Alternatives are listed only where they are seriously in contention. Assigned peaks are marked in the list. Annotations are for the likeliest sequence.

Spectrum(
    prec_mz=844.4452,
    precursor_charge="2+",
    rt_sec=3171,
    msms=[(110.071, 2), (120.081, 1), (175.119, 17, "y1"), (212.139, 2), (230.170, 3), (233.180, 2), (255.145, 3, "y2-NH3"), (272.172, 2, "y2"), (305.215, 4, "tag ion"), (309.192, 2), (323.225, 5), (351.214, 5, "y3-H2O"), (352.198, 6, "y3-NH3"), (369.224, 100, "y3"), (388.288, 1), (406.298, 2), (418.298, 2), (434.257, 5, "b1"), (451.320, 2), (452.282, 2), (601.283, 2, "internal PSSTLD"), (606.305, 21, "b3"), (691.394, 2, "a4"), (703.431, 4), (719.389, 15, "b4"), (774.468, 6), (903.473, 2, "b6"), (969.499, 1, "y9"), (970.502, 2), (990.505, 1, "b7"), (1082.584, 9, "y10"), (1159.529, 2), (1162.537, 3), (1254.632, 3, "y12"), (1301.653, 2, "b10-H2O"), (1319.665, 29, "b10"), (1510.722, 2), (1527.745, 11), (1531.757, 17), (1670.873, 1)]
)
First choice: (+304.21)-EGDLPSSTLDPPR
Confidence: confident
Elemental formula: C66[13C]7H119N17[15N]2O26; Mass error: +0.5 ppm; Matched intensity: 76%; Backbone bonds with an ion: 8 of 12; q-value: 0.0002

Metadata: In terms of species, the sample is from Rattus norvegicus. The proteins were cleaved with trypsin. The instrument was Q Exactive HF.